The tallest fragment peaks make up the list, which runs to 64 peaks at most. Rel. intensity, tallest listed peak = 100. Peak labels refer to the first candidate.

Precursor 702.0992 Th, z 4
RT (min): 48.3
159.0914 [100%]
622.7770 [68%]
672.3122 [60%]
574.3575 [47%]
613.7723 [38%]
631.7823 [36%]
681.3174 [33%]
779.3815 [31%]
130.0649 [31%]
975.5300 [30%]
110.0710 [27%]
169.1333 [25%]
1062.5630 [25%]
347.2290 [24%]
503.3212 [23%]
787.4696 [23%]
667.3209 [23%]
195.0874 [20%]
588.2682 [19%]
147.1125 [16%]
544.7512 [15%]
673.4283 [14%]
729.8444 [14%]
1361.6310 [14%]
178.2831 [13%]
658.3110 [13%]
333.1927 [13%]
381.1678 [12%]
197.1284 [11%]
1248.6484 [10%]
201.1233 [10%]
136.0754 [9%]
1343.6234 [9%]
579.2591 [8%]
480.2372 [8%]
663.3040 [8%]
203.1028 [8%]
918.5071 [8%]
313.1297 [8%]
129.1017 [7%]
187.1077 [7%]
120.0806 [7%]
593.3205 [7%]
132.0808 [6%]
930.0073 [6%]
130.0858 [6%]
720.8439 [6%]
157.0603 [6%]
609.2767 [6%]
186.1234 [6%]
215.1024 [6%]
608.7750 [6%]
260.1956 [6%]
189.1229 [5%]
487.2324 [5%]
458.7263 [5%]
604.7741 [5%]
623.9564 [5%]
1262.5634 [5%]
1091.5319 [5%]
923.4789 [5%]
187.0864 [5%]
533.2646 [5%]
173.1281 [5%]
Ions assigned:
| m/z | ion |
|---|---|
| 147.1125 | y1 |
| 260.1956 | y2 |
| 347.2290 | y3 |
| 503.3212 | y5 |
| 574.3575 | y6 |
| 673.4283 | y7 |
| 787.4696 | y8 |
| 918.5071 | y9 |
| 975.5300 | y10 |
| 1062.5630 | y11 |
| 1248.6484 | y12 |
| 195.0874 | b2 |
| 381.1678 | b3 |
| 480.2372 | b4 |
| 593.3205 | b5 |
| 779.3815 | b7 |
| 458.7263 | b8²⁺ |
| 487.2324 | b9²⁺ |
| 544.7512 | b10²⁺ |
| 588.2682 | b11²⁺ |
| 1262.5634 | b12 |
| 631.7823 | b12²⁺ |
| 1361.6310 | b13 |
| 681.3174 | b13²⁺ |
| 729.8444 | b14²⁺ |
| 129.1017 | y1-H2O |
| 130.0858 | y1-NH3 |
| 579.2591 | b11-H2O²⁺ |
| 622.7770 | b12-H2O²⁺ |
| 1343.6234 | b13-H2O |
| 672.3122 | b13-H2O²⁺ |
| 720.8439 | b14-H2O²⁺ |
| 169.1333 | VP-CO internal |
| 173.1281 | SL-CO internal |
| 187.1077 | SV internal |
| 197.1284 | VP internal |
| 201.1233 | SL internal |
| 110.0710 | imm. H |
| 159.0914 | imm. W |
Likeliest peptide: HGWVLGEHGDSSVPVWSGMNVAGVSLK, 99%
Modified residues: none; Molecular formula: C125H189N35O37S; Calculated mass: 2804.3704 Da; Protein match: L-lactate dehydrogenase A chain (LDHA, P00338); Residues: 186-212; Taxon: Homo sapiens; Measured neutral mass: 2804.368 Da; Order taken from the database: H1-G2, G6-E7, G23-V24

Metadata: organism=Homo sapiens. Sample conditions: material: conditioned medium; strain: leader subpopulation. Digestion protease: trypsin. The peptide ions were fragmented by HCD; the mass spectrometer was Thermo Orbitrap Fusion Lumos Tribrid.